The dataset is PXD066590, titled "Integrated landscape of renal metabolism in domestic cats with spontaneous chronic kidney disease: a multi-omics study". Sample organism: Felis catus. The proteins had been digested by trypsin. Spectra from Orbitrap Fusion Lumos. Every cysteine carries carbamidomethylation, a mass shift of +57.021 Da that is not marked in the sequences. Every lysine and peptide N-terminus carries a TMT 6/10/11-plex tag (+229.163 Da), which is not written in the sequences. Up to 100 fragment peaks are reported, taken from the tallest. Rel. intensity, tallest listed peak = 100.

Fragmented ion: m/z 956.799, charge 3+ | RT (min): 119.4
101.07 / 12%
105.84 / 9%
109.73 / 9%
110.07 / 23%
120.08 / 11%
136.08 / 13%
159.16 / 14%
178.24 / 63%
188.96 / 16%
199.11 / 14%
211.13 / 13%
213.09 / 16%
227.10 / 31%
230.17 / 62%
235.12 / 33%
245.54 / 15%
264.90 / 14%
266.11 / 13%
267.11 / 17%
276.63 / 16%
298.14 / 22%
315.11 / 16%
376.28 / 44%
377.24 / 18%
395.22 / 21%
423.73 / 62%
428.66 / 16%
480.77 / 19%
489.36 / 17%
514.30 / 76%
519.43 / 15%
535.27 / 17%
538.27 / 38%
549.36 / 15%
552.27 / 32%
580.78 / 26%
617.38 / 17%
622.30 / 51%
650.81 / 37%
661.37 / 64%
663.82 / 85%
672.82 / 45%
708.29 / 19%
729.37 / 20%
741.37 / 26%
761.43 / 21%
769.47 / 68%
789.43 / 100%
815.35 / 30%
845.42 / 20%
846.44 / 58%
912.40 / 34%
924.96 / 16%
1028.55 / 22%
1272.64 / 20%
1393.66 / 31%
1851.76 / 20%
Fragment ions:
- 101.07: Imm-Q
- 110.07: Imm-H
- 120.08: Imm-F
- 199.11: internal-PE-CO
- 227.10: internal-PE
- 230.17: whole tag
- 235.12: internal-PH
- 267.11: internal-HE
- 298.14: internal-PEA
- 315.11: internal-GPC
- 377.24: b1
- 395.22: b4 2+
- 423.73: b5 2+
- 514.30: b2
- 552.27: b7 2+
- 580.78: b8 2+
- 622.30: b9-H2O 2+
- 661.37: b3
- 672.82: b10-H2O 2+
- 708.29: internal-PHETEN
- 729.37: b11-H2O 2+
- 761.43: a4
- 789.43: b4
- 815.35: y7
- 846.44: b5
- 912.40: y8
- 1393.66: y13
First choice: FHFQGPCGTTLPEALAPHETENVS
Match confidence: good
Alternatives: n/a
Modified residues: only the fixed ones
Elemental formula: C124[13C]4H191N32[15N]O40S
Theoretical neutral mass: 2867.3751 Da
Cleavages seen: 10 of 23
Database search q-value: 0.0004
From protein: NAD-dependent protein deacylase sirtuin-5, mitochondrial (SIRT5, A0ABI7Y312)
Species: Felis catus
Measured neutral mass: 2867.375 Da
Stretches of unproven order: P6-C7, T9-L11, P12-A16, H18-S24